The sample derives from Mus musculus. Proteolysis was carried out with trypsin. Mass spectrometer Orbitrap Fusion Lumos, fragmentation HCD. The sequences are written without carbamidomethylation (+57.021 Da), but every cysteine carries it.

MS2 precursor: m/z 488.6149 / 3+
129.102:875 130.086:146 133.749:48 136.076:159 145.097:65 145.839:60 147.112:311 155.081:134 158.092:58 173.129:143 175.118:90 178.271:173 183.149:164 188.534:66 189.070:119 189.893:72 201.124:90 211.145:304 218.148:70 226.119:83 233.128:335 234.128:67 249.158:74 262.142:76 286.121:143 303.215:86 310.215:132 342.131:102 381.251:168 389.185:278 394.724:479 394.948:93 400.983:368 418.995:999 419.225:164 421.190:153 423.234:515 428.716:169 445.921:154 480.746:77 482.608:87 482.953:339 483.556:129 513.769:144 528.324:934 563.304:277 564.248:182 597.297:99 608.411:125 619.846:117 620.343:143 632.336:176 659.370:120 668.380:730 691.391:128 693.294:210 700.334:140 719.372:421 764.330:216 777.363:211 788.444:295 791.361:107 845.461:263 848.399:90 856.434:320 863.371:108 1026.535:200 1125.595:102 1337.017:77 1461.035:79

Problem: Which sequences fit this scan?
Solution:
1. KPLVAVHSNVSGQK - high

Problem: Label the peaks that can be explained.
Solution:
129.102 y1-H2O
130.086 y1-NH3
147.112 y1
211.145 b4-NH3²⁺
310.215 internal-PLV
381.251 internal-PLVA
419.225 y4
428.716 y8²⁺
445.921 y13³⁺
482.608 parent-H2O³⁺
513.769 y10²⁺
563.304 y11²⁺
608.411 b6
619.846 y12²⁺
620.343 y12²⁺ M+1
632.336 y6
659.370 b13²⁺
668.380 y13²⁺
719.372 y7
856.434 y8
1026.535 y10
1125.595 y11